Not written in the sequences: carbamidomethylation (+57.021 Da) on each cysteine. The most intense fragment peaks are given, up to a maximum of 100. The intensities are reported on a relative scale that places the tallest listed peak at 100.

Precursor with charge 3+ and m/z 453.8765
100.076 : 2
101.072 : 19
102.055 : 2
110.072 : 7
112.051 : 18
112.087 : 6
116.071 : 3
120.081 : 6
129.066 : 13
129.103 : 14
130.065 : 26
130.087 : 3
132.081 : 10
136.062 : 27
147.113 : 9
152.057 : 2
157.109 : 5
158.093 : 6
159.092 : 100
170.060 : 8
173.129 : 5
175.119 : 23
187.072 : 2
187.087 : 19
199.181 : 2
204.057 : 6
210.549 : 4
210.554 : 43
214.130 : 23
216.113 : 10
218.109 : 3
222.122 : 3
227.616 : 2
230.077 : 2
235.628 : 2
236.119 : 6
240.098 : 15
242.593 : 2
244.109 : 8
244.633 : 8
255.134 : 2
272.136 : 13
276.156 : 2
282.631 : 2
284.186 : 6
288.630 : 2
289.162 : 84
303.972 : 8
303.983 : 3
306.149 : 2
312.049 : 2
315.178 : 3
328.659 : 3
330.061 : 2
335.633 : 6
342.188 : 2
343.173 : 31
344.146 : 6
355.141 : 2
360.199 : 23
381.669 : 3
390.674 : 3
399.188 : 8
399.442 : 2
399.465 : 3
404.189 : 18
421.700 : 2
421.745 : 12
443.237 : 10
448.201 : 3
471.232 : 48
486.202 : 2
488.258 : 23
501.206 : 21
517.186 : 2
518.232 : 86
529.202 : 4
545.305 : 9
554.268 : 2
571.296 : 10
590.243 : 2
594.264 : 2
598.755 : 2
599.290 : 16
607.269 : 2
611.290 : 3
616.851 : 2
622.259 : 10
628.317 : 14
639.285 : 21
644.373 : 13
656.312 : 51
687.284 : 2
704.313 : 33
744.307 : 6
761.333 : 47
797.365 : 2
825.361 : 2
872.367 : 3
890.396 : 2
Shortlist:
- RGEQQGWNDNR 99%
Theoretical neutral mass: 1358.6076 Da
Error: +0.1 ppm
Share of listed intensity explained: 63%
Protein match: Intracellular hyaluronan-binding protein 4 (Habp4, Q9JKS5)
Protein positions: 123-133
Taxon: Mus musculus
Precursor neutral mass: 1358.608 Da
Order not shown by the fragments: R1-G2
Peak labels:
175.119  y(1)
289.162  y(2)
404.189  y(3)
518.232  y(4)
704.313  y(5)
761.333  y(6)
214.130  b(2)
343.173  b(3)
471.232  b(4)
236.119  b(4)++
599.290  b(5)
656.312  b(6)
328.659  b(6)++
421.700  b(7)++
157.109  y(1)-H2O
158.093  y(1)-NH3
272.136  y(2)-NH3
501.206  y(4)-NH3
687.284  y(5)-NH3
344.146  y(5)-NH3++
744.307  y(6)-NH3
872.367  y(7)-NH3
639.285  b(6)-NH3
825.361  b(7)-NH3
315.178  a(3)
443.237  a(4)
571.296  a(5)
628.317  a(6)
448.201  parent-NH3+++
187.072  internal GE
216.113  internal GW-CO
230.077  internal ND
244.109  internal GW
101.072  immonium Q
102.055  immonium E
112.087  immonium R-NH3
159.092  immonium W

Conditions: The sample was taken from Mus musculus. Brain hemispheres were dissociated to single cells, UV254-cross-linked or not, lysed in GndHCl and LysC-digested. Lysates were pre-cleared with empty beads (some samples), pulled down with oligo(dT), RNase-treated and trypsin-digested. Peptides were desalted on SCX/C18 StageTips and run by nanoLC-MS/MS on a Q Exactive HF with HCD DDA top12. The sample: material: brain hemisphere dissociated cells; genotype: wild type (R6/2 littermate); treatment: UV cross-linked (254 nm); extract: oligo(dT) pull-down of RNA-bound peptides; method: Q Exactive HF, C18 nanoLC, DDA. The digestion used trypsin. Fragmentation by HCD.